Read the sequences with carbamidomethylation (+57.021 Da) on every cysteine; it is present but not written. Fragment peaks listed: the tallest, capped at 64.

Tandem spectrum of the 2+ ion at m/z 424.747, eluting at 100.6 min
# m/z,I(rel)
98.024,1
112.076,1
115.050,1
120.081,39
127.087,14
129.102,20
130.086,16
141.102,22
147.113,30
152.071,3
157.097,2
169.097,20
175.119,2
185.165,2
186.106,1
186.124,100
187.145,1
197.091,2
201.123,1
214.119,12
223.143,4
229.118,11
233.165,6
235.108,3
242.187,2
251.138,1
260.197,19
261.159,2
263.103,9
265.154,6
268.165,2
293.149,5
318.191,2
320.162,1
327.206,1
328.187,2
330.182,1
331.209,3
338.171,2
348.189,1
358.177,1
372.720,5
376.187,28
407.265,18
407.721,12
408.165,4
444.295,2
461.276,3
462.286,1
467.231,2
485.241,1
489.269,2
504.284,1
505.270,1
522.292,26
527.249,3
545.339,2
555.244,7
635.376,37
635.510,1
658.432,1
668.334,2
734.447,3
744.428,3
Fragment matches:
147.113	y1 +K
260.197	y2 +L
407.265	y3 +F
522.292	y4 +D
635.376	y5 +L
318.191	y5²⁺
734.447	y6 +V
214.119	b2 +NV
327.206	b3 +L
129.102	y1-H2O
130.086	y1-NH3
242.187	y2-H2O
504.284	y4-H2O
505.270	y4-NH3
197.091	b2-NH3
186.124	a2
201.123	internal LD-CO
229.118	internal LD
233.165	internal FL-CO
235.108	internal DF-CO
261.159	internal FL
263.103	internal DF
328.187	internal VLD
376.187	internal LDF
489.269	internal LDFL
120.081	immonium F
Likeliest peptide: NVLDFLK (almost certain, 99%)
PTMs: none
Theoretical neutral mass: 847.4804 Da
Bond coverage: 6 of 6
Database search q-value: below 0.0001
Organism: Cupriavidus metallidurans
Residues whose order the peaks leave open: none

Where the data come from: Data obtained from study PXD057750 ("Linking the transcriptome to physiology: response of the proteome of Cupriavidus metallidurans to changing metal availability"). Organism of origin: Cupriavidus metallidurans CH34. Recorded for this sample: medium: Tris-buffered mineral salt medium with sodium gluconate. The peptides result from digestion with trypsin. MS/MS on Orbitrap Exploris 480, fragmentation by HCD.